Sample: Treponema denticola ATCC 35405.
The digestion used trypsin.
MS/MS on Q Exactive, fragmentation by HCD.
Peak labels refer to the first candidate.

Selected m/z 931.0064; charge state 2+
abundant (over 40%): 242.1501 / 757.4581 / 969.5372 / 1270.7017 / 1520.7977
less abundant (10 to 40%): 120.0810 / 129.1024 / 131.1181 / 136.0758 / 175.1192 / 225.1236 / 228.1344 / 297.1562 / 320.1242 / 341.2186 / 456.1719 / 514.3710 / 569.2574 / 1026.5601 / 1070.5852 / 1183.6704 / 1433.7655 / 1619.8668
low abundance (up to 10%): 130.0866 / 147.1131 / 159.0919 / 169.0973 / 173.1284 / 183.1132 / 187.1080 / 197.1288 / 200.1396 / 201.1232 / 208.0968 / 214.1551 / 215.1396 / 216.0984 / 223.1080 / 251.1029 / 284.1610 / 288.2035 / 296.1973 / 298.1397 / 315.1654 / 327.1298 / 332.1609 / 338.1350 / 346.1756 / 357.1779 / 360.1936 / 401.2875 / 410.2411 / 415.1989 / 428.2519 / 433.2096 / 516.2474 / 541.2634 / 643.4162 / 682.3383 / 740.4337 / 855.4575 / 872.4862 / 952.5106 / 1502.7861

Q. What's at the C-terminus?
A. Residue: arginine (R).

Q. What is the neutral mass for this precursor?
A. The calculation (m/z − 1.00728) × 2 returns 1859.998 Da.

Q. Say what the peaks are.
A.
175.1192: y1
288.2035: y2
401.2875: y3
514.3710: y4
643.4162: y5
757.4581: y6
872.4862: y7
969.5372: y8
1070.5852: y9
1183.6704: y10
1270.7017: y11
1433.7655: y12
1520.7977: y13
1619.8668: y14
242.1501: b2
341.2186: b3
428.2519: b4
740.4337: y6-NH3
855.4575: y7-NH3
952.5106: y8-NH3
1502.7861: y13-H2O
225.1236: b2-NH3
410.2411: b4-H2O
214.1551: a2
169.0973: int VS-H2O
173.1284: int SL-CO
183.1132: int SL-H2O
187.1080: int VS
197.1288: int LT-H2O
200.1396: int QV-CO
201.1232: int SL
215.1396: int LT
223.1080: int SY-CO
228.1344: int QV
251.1029: int SY
297.1562: int QVS-H2O
315.1654: int QVS
320.1242: int SYS-H2O
327.1298: int PDN
338.1350: int SYS
357.1779: int NEI
456.1719: int PDNE
569.2574: int PDNEI
682.3383: int PDNEII
136.0758: immonium Y

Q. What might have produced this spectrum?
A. {"IQVSYSLTPDNEIIIR": "firm"}